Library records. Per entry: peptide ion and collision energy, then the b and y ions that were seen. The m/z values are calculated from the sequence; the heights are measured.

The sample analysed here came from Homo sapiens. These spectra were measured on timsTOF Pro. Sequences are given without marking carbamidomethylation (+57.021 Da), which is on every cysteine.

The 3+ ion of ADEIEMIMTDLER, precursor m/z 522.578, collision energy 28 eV
417.246  100 [y3], 429.198  54 [b4], 532.273  79 [y4], 633.320  60 [y5], 689.281  91 [b6], 764.361  44 [y6]

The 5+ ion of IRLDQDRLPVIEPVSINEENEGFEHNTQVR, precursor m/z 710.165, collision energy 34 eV
371.198  52 [b6^2], 449.249  97 [b7^2], 498.303  100 [b4], 503.294  72 [y4], 505.791  89 [b8^2], 544.268  54 [y9^2], 603.851  57 [b10^2], 617.337  65 [y5], 626.362  49 [b5], 660.393  63 [b11^2],
665.810  60 [y11^2], 724.915  92 [b12^2], 730.332  79 [y12^2], 741.389  47 [b6], 754.395  52 [y6], 773.441  61 [b13^2], 794.853  59 [y13^2], 822.975  69 [b14^2], 851.874  84 [y14^2], 866.491  44 [b15^2],
883.438  70 [y7], 897.490  37 [b7], 908.416  46 [y15^2], 923.033  7 [b16^2], 951.932  64 [y16^2], 1001.467  27 [y17^2], 1010.574  59 [b8], 1030.506  33 [y8], 1087.528  61 [y9], 1109.097  60 [b19^2],
1216.571  8 [y10], 1330.613  7 [y11]

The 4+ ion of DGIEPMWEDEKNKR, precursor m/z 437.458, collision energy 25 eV
303.214  94 [y2], 545.352  66 [y4], 618.296  100 [y9^2], 789.421  46 [y6], 918.464  24 [y7]

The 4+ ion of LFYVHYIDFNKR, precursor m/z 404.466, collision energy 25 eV
412.211  100 [b6^2], 546.783  94 [y8^2], 564.325  76 [y4], 679.352  49 [y5], 792.436  35 [y6], 955.500  50 [y7]

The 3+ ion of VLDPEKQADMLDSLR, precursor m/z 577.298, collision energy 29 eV
213.160  21 [b2], 288.203  20 [y2], 328.187  37 [b3], 367.697  31 [y6^2], 375.235  36 [y3], 425.239  18 [b4], 490.262  39 [y4], 498.753  22 [b9^2], 554.282  10 [b5], 564.274  20 [b10^2],
588.806  31 [y10^2], 603.346  60 [y5], 653.327  14 [y11^2], 701.853  48 [y12^2], 734.387  42 [y6], 759.367  100 [y13^2], 810.436  17 [b7], 815.909  22 [y14^2], 849.413  23 [y7], 881.473  8 [b8],
920.451  31 [y8], 996.500  16 [b9], 1048.509  21 [y9], 1127.540  11 [b10], 1176.604  30 [y10], 1305.647  8 [y11]